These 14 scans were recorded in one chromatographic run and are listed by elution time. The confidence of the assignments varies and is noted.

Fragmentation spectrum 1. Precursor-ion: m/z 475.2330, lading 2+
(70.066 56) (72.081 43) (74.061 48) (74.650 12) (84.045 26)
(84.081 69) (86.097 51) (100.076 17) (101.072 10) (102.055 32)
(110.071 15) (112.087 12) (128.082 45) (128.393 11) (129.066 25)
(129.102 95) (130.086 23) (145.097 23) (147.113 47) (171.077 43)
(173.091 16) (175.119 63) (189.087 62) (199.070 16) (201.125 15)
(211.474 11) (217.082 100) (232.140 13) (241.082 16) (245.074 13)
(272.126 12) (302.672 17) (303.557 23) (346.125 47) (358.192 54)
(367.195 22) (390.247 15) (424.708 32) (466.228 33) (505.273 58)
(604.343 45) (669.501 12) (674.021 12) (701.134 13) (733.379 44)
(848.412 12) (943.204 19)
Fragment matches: {"y1+": 175.119, "y3+": 390.247, "y4+": 505.273, "y5+": 604.343, "y5++": 302.672, "y6+": 733.379, "y6++": 367.195, "y7+": 848.412, "y7++": 424.708, "b2+": 217.082, "b3+": 346.125, "y6-H2O++": 358.192, "b2-H2O+": 199.070, "a1+": 74.061, "a2+": 189.087, "prec-H2O++": 466.228, "imm V": 72.081, "imm E-H2O": 84.045, "imm K-NH3": 84.081, "imm E": 102.055, "imm R-NH3": 112.087}
Match: TDEVDSKR [secure]
Backbone bonds with an ion: 6 of 7

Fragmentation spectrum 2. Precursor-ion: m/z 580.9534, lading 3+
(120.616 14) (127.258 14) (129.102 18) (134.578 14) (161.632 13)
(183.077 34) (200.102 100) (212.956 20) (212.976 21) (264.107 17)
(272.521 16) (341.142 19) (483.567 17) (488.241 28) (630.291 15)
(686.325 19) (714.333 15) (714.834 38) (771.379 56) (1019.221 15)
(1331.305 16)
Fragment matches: {"y4+": 488.241, "y13++": 686.325, "y14++": 714.834, "y15++": 771.379, "b2+": 200.102, "y1-H2O+": 129.102, "b2-NH3+": 183.077}
Match: AQLGGPEAGKSEQPEN(deam)K [favoured]

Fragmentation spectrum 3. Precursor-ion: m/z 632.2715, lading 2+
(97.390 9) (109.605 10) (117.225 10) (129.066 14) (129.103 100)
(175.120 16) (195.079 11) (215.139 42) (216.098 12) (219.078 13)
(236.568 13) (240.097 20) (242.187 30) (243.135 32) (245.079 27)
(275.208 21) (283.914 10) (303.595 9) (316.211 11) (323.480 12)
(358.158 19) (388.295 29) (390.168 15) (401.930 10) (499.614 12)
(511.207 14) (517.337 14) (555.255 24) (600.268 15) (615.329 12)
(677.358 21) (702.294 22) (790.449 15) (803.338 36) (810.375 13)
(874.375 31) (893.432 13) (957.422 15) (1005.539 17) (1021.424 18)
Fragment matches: {"y1+": 175.120, "y6+": 702.294, "y7+": 803.338, "y8+": 874.375, "y9+": 1021.424, "y9++": 511.207, "b2+": 243.135, "b3+": 390.168, "a2+": 215.139}
Match: IEM(ox)ATM(diox)GGYSR [favoured]

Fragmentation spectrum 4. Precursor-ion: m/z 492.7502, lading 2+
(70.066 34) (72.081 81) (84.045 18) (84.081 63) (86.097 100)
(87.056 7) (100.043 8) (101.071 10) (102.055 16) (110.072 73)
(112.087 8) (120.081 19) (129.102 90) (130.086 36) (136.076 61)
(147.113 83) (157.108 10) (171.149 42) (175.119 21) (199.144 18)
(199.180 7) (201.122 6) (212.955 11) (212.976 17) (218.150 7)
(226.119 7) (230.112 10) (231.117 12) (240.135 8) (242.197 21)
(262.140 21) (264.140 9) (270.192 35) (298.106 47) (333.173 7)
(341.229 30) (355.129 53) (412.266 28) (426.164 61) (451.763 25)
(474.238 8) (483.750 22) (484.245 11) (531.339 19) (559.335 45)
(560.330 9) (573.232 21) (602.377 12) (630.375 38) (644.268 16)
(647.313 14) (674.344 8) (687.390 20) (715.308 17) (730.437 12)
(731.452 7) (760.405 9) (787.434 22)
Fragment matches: {"y1+": 147.113, "y2+": 298.106, "y3+": 355.129, "y4+": 426.164, "y5+": 573.232, "y6+": 644.268, "y7+": 715.308, "b2+": 270.192, "b3+": 341.229, "b4+": 412.266, "b5+": 559.335, "b6+": 630.375, "b7+": 687.390, "y1-H2O+": 129.102, "y1-NH3+": 130.086, "a2+": 242.197, "a5+": 531.339, "a6+": 602.377, "prec-H2O++": 483.750, "imm K-NH3": 84.081, "imm L/I": 86.097, "imm R-NH3": 112.087, "imm F": 120.081}
Match: RIAAFAGC(triox)K [probable]
Backbone bonds with an ion: 7 of 8

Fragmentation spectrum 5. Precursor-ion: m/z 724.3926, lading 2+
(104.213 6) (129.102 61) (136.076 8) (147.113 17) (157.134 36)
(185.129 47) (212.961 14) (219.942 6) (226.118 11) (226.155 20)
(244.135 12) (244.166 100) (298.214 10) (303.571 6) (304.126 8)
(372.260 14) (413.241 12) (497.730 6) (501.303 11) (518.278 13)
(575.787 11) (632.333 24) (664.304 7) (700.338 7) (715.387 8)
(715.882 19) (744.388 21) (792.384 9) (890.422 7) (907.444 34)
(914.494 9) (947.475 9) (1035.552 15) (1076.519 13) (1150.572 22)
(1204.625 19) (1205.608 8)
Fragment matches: {"y1+": 147.113, "y2+": 244.166, "y3+": 372.260, "y4+": 501.303, "y6+": 744.388, "y7+": 907.444, "y8+": 1035.552, "y8++": 518.278, "y9+": 1150.572, "y9++": 575.787, "y10++": 632.333, "b2+": 185.129, "b3+": 298.214, "b4+": 413.241, "b8+": 947.475, "b9+": 1076.519, "b10+": 1204.625, "y1-H2O+": 129.102, "y2-H2O+": 226.155, "y7-NH3+": 890.422, "a2+": 157.134, "prec-H2O++": 715.387, "prec-NH3++": 715.882, "imm Y": 136.076}
Match: ALLDKYNEEKPK [secure]
Backbone bonds with an ion: 9 of 11

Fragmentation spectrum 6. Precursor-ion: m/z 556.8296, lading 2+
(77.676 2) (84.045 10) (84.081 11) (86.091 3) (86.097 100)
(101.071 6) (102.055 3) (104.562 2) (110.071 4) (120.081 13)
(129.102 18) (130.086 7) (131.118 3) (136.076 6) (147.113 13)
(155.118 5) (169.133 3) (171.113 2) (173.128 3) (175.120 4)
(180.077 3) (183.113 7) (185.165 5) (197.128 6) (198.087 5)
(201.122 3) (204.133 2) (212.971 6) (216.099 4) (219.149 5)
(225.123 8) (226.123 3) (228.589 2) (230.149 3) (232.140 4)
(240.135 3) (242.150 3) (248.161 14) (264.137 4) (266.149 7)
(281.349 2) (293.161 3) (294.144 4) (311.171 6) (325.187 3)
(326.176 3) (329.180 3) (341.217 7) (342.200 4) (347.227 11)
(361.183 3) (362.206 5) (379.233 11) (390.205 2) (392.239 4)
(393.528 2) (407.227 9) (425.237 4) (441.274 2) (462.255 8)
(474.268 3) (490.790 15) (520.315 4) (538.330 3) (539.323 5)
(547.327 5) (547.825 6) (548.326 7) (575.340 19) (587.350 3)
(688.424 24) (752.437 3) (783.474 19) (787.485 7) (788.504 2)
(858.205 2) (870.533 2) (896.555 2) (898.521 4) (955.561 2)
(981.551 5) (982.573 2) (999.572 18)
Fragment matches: {"y1+": 147.113, "y2+": 248.161, "y3+": 347.227, "y4+": 462.255, "y5+": 575.340, "y6+": 688.424, "y7+": 787.485, "y9+": 999.572, "b2+": 225.123, "b3+": 326.176, "b4+": 425.237, "b5+": 538.330, "y1-H2O+": 129.102, "y1-NH3+": 130.086, "y2-H2O+": 230.149, "y8-H2O+": 870.533, "y9-H2O+": 981.551, "b4-H2O+": 407.227, "b5-H2O+": 520.315, "a2+": 197.128, "prec-H2O++": 547.825, "prec-NH3++": 548.326, "int. TV-CO": 173.128, "int. TV-H2O": 183.113, "int. TV": 201.122, "int. ILD": 342.200, "int. VILD": 441.274, "imm K-NH3": 84.081, "imm L/I": 86.097}
Match: LQ(-nh3)TVILDVTK [favoured]

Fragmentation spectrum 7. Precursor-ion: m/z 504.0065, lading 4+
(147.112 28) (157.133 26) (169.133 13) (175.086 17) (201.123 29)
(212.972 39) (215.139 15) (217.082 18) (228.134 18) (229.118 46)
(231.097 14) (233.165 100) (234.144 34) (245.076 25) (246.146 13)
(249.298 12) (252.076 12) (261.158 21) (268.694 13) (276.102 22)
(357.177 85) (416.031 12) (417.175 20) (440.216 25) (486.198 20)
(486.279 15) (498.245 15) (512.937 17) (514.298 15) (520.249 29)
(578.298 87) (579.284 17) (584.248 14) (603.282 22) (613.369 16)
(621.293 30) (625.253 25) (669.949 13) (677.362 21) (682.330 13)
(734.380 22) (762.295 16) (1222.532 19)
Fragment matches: {"y1+": 147.112, "y5+": 578.298, "y6+": 677.362, "b4+": 520.249, "b5+": 621.293, "b6+": 734.380, "y5-CH4SO+": 514.298, "y6-CH4SO+": 613.369, "b5-H2O+": 603.282}
Match: FRSETITEEELVGLM(ox)NK as its M+1 isotope [probable]
Backbone bonds with an ion: 6 of 16

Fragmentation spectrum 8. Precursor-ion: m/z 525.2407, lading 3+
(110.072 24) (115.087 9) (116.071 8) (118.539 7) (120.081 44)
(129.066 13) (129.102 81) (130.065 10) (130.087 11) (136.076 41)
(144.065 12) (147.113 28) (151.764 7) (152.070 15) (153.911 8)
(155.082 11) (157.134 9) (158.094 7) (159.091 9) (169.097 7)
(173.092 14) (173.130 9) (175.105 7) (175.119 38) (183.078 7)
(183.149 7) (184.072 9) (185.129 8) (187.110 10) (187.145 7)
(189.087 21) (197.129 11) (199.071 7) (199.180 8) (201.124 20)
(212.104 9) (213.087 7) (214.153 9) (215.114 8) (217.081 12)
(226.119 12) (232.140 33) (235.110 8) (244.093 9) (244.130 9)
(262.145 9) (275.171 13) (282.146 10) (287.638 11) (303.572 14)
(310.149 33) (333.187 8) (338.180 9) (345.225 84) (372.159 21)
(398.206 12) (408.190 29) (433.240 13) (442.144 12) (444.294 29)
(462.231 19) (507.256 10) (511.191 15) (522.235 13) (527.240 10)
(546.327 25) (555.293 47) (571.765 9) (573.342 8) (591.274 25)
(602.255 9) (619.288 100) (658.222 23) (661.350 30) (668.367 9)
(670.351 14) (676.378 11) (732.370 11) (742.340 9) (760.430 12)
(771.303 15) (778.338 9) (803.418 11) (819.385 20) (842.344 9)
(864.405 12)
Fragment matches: {"y1+": 147.113, "y3+": 408.190, "y4+": 522.235, "y5+": 619.288, "y5++": 310.149, "y6+": 732.370, "y7+": 803.418, "b2+": 217.081, "b5+": 658.222, "b6+": 771.303, "b7+": 842.344, "y1-H2O+": 129.102, "y1-NH3+": 130.087, "y2-NH3+": 244.130, "y5-CH4SO+": 555.293, "y5-NH3+": 602.255, "b2-H2O+": 199.071, "a2+": 189.087, "int. FM(diox)M": 442.144, "imm F": 120.081}
Match: DTFM(diox)MIALPNM(ox)NK [uncertain]; DTFMM(diox)IALPNM(ox)NK [uncertain]
The site of the modification is ambiguous.

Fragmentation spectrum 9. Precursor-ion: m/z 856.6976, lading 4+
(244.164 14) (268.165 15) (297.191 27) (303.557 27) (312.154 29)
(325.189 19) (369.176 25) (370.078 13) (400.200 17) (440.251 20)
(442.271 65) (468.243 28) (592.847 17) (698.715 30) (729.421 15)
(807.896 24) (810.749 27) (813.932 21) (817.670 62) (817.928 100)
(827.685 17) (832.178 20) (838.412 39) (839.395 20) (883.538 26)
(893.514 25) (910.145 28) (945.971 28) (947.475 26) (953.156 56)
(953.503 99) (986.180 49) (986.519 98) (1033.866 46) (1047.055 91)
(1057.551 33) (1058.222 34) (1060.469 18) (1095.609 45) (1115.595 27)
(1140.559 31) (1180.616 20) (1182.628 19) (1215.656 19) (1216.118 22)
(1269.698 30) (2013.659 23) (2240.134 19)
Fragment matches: {"y8+": 883.538, "y8++": 442.271, "y10+": 1095.609, "y11+": 1182.628, "y12+": 1269.698, "y21++": 1047.055, "y22++": 1115.595, "y24++": 1215.656, "y24+++": 810.749, "y27+++": 910.145, "y28+++": 953.156, "y29+++": 986.180, "y30+++": 1033.866, "y31+++": 1057.551, "y32++++": 817.670, "b4+": 325.189, "b5+": 468.243, "a4+": 297.191, "a5+": 440.251, "int. PAV": 268.165, "int. PAE(me)": 312.154, "int. GPAE(me)": 369.176, "y32++++ isotope": 817.928, "y29+++ isotope": 986.519}
Match: VGPAE(me)VENALAEHPAVAESAVVSSPDPVRGEVVK [outside chance]

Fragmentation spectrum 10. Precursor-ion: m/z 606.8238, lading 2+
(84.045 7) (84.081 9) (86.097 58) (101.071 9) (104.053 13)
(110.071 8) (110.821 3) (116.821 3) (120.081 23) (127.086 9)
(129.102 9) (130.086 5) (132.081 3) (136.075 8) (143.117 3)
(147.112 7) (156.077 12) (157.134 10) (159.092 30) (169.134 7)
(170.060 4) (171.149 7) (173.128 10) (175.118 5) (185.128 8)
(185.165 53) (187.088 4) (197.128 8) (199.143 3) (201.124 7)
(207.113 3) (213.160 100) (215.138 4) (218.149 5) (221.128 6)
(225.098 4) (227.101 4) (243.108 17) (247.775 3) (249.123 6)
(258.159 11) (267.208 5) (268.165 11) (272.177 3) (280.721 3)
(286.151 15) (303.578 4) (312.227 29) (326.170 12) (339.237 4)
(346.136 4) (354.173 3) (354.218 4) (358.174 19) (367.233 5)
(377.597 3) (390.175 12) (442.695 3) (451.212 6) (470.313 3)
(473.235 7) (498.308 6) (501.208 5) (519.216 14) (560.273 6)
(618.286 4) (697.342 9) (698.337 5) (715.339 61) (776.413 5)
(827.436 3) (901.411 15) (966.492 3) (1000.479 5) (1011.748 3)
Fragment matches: {"y1+": 156.077, "y2+": 243.108, "y3+": 390.175, "y4+": 519.216, "y5+": 618.286, "y6+": 715.339, "y6++": 358.174, "y7+": 901.411, "y7++": 451.212, "y8+": 1000.479, "b2+": 213.160, "b3+": 312.227, "b4+": 498.308, "y2-H2O+": 225.098, "y4-H2O+": 501.208, "a2+": 185.165, "a4+": 470.313, "int. PV-CO": 169.134, "int. PV": 197.128, "int. PVE": 326.170, "int. PVEF": 473.235, "int. PVEFS": 560.273, "imm E-H2O": 84.045, "imm L/I": 86.097, "imm H": 110.071, "imm F": 120.081, "imm W": 159.092}
Match: VLVWPVEFSH [secure]
Backbone bonds with an ion: 8 of 9

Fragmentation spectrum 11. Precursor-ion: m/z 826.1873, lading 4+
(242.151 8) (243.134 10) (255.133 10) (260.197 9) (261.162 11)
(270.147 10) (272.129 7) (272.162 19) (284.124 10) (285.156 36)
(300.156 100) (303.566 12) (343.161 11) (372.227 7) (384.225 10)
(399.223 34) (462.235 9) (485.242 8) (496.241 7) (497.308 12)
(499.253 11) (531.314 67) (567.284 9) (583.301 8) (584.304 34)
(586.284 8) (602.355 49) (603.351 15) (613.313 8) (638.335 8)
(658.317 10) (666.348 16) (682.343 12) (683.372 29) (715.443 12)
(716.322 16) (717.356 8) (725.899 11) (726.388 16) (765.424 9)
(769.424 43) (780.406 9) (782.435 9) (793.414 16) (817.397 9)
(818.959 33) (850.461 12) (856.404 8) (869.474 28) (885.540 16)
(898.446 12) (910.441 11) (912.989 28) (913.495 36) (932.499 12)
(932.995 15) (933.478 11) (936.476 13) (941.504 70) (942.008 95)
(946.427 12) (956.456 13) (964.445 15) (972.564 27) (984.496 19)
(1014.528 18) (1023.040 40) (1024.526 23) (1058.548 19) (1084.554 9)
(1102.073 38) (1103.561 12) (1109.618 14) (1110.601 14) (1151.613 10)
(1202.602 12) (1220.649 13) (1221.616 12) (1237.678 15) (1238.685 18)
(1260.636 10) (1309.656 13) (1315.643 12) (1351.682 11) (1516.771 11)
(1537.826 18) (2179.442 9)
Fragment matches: {"y2+": 260.197, "y5+": 531.314, "y6+": 602.355, "y7+": 715.443, "y9+": 885.540, "y10+": 972.564, "y11+": 1109.618, "y12+": 1237.678, "y14++": 725.899, "y15+": 1537.826, "y15++": 769.424, "y16++": 818.959, "y17++": 869.474, "y18++": 912.989, "y19++": 941.504, "y20++": 1023.040, "y21++": 1058.548, "y22++": 1102.073, "b3+": 300.156, "b4+": 399.223, "b6+": 584.304, "b7+": 683.372, "b8+": 782.435, "b10+": 984.496, "y12-NH3+": 1220.649, "y19-H2O++": 932.499, "y19-NH3++": 932.995, "y20-NH3++": 1014.528, "b5-NH3+": 496.241, "b6-NH3+": 567.284, "b7-NH3+": 666.348, "b8-NH3+": 765.424, "a3+": 272.162, "int. VNA": 285.156, "int. APSS": 343.161, "int. VNAV": 384.225, "y18++ isotope": 913.495, "y19++ isotope": 942.008, "y12+ isotope": 1238.685}
Match: DALVNAVVDSLSAYGSTVSNVQHSGLIAPSSLK as its M+2 isotope [secure]
Backbone bonds with an ion: 23 of 32

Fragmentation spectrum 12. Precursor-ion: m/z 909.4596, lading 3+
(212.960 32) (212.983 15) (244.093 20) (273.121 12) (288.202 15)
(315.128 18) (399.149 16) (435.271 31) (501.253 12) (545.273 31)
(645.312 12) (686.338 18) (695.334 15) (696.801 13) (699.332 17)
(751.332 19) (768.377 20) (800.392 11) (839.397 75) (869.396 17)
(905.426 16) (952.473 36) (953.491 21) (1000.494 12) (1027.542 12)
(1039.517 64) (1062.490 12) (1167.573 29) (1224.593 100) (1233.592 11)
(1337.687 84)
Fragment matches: {"y2+": 288.202, "y3+": 435.271, "y5+": 768.377, "y6+": 839.397, "y7+": 952.473, "y8+": 1039.517, "y9+": 1167.573, "y10+": 1224.593, "y11+": 1337.687, "b2+": 244.093, "b3+": 315.128, "b9+": 905.426, "y5-NH3+": 751.332, "b4-NH3+": 399.149, "b7-H2O+": 699.332, "b8-H2O+": 800.392, "b10-H2O+": 1000.494, "int. ASN": 273.121}
Match: QDATSTITSIASNVIGQSLAW(diox)DFIR [probable]
Backbone bonds with an ion: 12 of 24

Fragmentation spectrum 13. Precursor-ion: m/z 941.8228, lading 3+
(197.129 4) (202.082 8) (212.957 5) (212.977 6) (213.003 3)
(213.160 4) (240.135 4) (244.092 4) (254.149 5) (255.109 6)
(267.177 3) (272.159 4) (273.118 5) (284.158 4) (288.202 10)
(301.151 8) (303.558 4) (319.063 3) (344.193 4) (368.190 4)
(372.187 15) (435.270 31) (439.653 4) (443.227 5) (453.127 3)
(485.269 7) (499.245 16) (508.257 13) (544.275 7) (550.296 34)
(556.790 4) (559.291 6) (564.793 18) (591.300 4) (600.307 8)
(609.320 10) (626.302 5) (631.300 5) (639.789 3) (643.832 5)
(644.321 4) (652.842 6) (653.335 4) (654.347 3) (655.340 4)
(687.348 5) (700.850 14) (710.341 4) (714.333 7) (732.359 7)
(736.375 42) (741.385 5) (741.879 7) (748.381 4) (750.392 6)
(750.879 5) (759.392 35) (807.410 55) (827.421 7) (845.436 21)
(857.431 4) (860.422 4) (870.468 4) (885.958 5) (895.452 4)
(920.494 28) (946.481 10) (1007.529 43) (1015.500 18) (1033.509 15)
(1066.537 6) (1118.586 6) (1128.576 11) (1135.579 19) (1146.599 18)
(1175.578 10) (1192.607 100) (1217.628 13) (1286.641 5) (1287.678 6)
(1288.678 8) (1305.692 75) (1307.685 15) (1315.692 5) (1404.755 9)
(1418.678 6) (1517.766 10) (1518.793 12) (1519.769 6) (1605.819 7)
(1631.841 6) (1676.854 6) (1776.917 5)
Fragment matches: {"y2+": 288.202, "y3+": 435.270, "y4+": 550.296, "y5+": 736.375, "y6+": 807.410, "y7+": 920.494, "y8+": 1007.529, "y9+": 1135.579, "y10+": 1192.607, "y11+": 1305.692, "y12+": 1404.755, "y13+": 1518.793, "y14+": 1605.819, "y15+": 1676.854, "b3+": 372.187, "b4+": 443.227, "b5+": 544.275, "b6+": 631.300, "b7+": 732.359, "b8+": 845.436, "b9+": 946.481, "b10+": 1033.509, "b11+": 1146.599, "b12+": 1217.628, "b12++": 609.320, "b13++": 652.842, "b15+": 1517.766, "b15++": 759.392, "y9-H2O++": 559.291, "y10-NH3+": 1175.578, "y11-H2O+": 1287.678, "y11-NH3+": 1288.678, "b2-NH3+": 240.135, "b7-H2O+": 714.333, "b8-H2O+": 827.421, "b10-H2O+": 1015.500, "b10-H2O++": 508.257, "b11-H2O+": 1128.576, "b11-H2O++": 564.793, "b12-H2O++": 600.307, "b13-H2O+": 1286.641, "b13-H2O++": 643.832, "b13-NH3++": 644.321, "b14-H2O++": 700.850, "b15-H2O++": 750.392, "b15-NH3++": 750.879, "b25-H2O++": 1315.692, "a3+": 344.193, "int. SN": 202.082, "int. VI": 213.160, "int. QD": 244.092, "int. SIA-H2O": 254.149, "int. ASN-H2O": 255.109, "int. SIA": 272.159, "int. ASN": 273.118, "int. SNV": 301.151}
Match: KQDATSTITSIASNVIGQSLAWDFIR as its M+1 isotope [probable]
Backbone bonds with an ion: 22 of 25

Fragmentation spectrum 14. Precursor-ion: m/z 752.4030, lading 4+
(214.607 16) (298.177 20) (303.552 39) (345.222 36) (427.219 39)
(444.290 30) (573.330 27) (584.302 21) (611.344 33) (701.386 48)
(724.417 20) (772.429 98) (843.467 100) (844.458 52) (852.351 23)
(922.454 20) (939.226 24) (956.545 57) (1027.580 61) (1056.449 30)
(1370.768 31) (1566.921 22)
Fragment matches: {"y3+": 345.222, "y4+": 444.290, "y5+": 573.330, "y6+": 701.386, "y7+": 772.429, "y8+": 843.467, "y9+": 956.545, "y10+": 1027.580, "y13+": 1370.768, "b7+": 852.351, "b9+": 1056.449, "int. PVT": 298.177, "int. PVTE": 427.219}
Match: TQDVNYMFGIVGIPVTEIALAAQEVGIR as its M+2 isotope [probable]
Backbone bonds with an ion: 11 of 27

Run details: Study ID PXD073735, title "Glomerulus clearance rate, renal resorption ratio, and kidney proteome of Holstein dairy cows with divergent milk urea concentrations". The sample is from Bos taurus. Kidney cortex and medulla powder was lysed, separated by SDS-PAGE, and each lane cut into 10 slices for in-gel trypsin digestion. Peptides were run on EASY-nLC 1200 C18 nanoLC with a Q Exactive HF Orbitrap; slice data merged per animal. Conditions of this sample: strain: German Holstein; material: kidney cortex and medulla; medium: total mixed ration, 15% crude protein. The proteins had been digested by trypsin. Instrument of acquisition: Q Exactive HF.